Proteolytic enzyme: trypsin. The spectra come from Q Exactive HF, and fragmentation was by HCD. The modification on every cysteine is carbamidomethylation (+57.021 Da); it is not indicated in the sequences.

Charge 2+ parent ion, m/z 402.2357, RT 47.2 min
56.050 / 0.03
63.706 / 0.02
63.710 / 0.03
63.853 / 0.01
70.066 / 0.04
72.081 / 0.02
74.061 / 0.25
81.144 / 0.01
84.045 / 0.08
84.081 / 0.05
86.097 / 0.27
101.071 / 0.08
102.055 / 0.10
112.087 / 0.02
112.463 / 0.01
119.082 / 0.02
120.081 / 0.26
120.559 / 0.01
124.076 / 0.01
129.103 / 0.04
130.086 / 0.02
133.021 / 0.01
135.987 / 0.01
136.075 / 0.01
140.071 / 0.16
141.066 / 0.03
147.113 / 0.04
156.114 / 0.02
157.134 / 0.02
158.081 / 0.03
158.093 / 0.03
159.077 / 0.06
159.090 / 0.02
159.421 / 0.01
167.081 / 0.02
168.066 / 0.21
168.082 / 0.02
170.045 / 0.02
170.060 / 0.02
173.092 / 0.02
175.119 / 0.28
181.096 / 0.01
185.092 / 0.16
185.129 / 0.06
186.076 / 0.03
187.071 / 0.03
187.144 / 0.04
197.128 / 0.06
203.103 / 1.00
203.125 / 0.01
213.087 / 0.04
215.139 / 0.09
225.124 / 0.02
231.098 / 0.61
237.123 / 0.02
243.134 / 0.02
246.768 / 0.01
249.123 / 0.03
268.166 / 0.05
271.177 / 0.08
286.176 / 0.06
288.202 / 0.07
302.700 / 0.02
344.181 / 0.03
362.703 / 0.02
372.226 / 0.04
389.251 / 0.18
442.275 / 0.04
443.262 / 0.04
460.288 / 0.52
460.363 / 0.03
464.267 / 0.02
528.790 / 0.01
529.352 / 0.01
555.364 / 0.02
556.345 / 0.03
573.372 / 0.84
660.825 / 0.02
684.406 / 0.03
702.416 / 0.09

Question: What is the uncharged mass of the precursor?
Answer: 802.457 Da, obtained as 2 × (m/z − 1.00728).

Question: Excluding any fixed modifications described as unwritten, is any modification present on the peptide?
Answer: Nope.

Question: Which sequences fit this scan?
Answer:
  TELATLR (95%)

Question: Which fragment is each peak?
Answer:
175.119,y1 +R
288.202,y2 +L
389.251,y3 +T
460.288,y4 +A
573.372,y5 +L
702.416,y6 +E
231.098,b2 +TE
344.181,b3 +L
158.093,y1-17
271.177,y2-17
372.226,y3-17
442.275,y4-18
443.262,y4-17
555.364,y5-18
556.345,y5-17
684.406,y6-18
213.087,b2-18
74.061,a1
203.103,a2
157.134,LA-28 internal
173.092,AT internal
185.129,LA internal
187.144,TL-28 internal
197.128,TL-18 internal
215.139,TL internal
225.124,EL-18 internal
243.134,EL internal
268.166,LAT-18 internal
286.176,LAT internal
84.045,Imm-E-18
86.097,Imm-L/I
102.055,Imm-E
112.087,Imm-R-17

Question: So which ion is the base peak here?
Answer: The ion observed at m/z 203.103 is a2. It represents the first 2 residues (TE), charge 1+, minus CO.

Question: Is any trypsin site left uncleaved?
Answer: None present.